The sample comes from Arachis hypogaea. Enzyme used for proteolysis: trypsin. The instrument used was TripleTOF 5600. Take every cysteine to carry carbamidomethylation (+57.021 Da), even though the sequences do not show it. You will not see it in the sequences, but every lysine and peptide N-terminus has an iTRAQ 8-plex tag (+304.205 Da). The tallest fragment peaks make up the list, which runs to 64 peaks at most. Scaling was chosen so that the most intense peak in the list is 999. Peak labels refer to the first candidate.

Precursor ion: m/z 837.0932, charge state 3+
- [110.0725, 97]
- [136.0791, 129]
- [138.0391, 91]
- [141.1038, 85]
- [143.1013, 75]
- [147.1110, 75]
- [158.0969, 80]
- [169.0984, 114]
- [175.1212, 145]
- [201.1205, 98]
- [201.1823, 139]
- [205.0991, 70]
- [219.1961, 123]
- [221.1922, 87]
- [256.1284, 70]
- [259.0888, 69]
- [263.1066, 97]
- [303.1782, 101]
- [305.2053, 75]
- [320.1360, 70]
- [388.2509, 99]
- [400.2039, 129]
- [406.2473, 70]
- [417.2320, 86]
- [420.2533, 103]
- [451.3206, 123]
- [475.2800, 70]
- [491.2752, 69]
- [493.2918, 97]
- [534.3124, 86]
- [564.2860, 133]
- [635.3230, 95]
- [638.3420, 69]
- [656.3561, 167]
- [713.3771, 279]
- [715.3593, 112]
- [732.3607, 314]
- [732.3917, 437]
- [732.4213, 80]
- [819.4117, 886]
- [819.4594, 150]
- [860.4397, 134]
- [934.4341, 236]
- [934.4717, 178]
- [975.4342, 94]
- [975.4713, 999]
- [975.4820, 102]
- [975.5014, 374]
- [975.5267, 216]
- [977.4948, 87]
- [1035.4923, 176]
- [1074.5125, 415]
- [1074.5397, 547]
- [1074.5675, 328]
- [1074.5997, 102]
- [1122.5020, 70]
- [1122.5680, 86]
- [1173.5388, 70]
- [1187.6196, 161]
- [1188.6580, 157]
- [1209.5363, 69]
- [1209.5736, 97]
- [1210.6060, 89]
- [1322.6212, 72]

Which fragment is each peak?
internal PA-CO (141.1038); internal PA (169.0984); y1 (175.1212); internal GF (205.0991); internal SPA (256.1284); y3 (303.1782); b2-H2O (475.2800); b2 (493.2918); y5 (564.2860); y6 (635.3230); b3-H2O (638.3420); b3 (656.3561); b4 (713.3771); y7-NH3 (715.3593); y7 (732.3917); y8 (819.4117); b5 (860.4397); y9 (934.4341); b6 (975.4713); y10 (1035.4923); b7 (1074.5397); y11 (1122.5020); b8 (1187.6196); y12 (1209.5363); y13 (1322.6212)

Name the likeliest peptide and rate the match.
{"TSYGFDVLLSSTN[Deamidated]SPAFNAGR": "very high"}